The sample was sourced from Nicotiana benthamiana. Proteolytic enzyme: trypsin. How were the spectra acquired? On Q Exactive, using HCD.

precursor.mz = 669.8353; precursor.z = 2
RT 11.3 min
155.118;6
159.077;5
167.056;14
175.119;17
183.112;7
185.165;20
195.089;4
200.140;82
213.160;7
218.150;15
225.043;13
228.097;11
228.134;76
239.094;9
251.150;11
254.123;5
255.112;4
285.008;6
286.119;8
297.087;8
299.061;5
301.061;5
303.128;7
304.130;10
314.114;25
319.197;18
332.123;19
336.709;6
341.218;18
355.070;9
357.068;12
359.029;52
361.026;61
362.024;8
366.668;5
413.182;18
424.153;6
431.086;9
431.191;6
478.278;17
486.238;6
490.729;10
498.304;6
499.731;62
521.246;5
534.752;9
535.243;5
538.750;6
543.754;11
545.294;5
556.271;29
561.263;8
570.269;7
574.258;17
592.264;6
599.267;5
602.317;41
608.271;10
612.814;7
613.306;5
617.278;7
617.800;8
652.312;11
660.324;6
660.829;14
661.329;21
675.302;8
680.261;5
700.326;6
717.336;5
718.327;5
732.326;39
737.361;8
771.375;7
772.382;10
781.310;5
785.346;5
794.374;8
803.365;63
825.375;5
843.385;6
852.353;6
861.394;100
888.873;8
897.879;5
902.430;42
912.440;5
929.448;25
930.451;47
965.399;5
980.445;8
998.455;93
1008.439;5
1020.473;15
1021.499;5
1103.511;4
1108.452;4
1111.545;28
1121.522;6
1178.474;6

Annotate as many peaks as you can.
218.150: y2
319.197: y3
545.294: y5
602.317: y6
717.336: y7
861.394: y9
998.455: y10
499.731: y10++
1111.545: y11
556.271: y11++
612.814: y12++
228.134: b2
341.218: b3
478.278: b4
737.361: b7
794.374: b8
1020.473: b10
1121.522: b11
561.263: b11++
843.385: y9-H2O
980.445: y10-H2O
490.729: y10-H2O++
1103.511: b11-H2O
200.140: a2
660.829: precursor-H2O++
661.329: precursor-NH3++
195.089: int. HG
251.150: int. IH

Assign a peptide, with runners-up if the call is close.
  NIIHGSDGPETAK: almost certain, 99%